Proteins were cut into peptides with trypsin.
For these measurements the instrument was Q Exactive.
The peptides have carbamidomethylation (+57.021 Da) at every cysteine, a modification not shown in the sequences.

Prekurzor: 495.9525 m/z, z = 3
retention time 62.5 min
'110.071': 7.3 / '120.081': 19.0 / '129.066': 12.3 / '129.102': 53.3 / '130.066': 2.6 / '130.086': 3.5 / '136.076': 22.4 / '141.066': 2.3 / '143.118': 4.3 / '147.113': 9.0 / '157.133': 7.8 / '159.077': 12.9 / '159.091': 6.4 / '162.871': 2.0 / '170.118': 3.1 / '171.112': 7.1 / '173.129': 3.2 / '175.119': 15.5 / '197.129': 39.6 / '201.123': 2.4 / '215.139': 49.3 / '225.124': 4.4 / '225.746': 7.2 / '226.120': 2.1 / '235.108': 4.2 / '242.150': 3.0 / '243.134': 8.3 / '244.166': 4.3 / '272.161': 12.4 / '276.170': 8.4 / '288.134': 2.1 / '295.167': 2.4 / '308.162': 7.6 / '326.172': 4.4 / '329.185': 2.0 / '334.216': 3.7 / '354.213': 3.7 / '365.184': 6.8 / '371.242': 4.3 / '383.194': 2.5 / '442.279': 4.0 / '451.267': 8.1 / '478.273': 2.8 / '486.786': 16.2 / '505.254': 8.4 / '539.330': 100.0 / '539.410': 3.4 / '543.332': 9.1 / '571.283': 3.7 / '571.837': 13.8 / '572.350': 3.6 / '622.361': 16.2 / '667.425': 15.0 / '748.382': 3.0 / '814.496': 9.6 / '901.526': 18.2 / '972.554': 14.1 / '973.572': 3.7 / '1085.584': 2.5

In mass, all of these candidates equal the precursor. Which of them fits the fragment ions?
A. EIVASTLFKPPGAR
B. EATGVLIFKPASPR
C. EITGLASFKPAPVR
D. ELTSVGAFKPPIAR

EITGLASFKPAPVR, choice C. Matched b and y ions: 3 for A, 1 for B, 15 for C and 4 for D.

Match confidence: 99%
Assignments: 120.081: imm. F, 141.066: int TG-H2O, 143.118: int GL-CO, 159.077: int TG, 171.112: int GL, 175.119: y1+, 197.129: int PV, 215.139: a2+, 225.124: b2-H2O+, 235.108: int SF, 242.150: int GLA, 243.134: b2+, 272.161: int ITG, 276.170: int FK, 326.172: b3-H2O+, 329.185: int GLAS, 334.216: y6++, 354.213: y3-NH3+, 371.242: y3+, 383.194: b4-H2O+, 442.279: y4+, 451.267: y8++, 478.273: y9-NH3++, 486.786: y9++, 539.330: y5+, 543.332: y10++, 571.837: y11++, 622.361: y12++, 667.425: y6+, 814.496: y7+, 901.526: y8+, 972.554: y9+